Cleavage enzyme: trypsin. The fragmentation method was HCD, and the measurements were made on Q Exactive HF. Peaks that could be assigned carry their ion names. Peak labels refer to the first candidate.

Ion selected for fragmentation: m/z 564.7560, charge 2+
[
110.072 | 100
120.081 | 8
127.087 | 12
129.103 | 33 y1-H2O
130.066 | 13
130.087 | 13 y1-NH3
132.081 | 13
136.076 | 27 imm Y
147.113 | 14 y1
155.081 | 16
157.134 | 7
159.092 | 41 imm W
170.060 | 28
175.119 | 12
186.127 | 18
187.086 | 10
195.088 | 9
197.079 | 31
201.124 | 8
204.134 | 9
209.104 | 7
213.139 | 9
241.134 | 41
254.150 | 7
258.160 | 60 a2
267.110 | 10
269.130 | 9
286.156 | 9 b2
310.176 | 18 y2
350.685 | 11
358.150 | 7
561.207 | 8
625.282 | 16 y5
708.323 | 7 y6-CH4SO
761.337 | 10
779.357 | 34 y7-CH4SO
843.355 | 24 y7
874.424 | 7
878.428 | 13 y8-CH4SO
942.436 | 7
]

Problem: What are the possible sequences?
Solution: WVAM(ox)GEEYK
Probability correct: 99%
Next best: none

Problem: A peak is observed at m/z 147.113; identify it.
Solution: Ion y1 is the peak at m/z 147.113: the last residue (K), charge 1+.

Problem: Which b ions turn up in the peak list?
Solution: b2.

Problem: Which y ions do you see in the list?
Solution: y1, y2, y5 and y7.

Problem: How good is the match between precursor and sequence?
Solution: The calculated m/z equals 564.7551; accordingly, the error equals +1.5 ppm.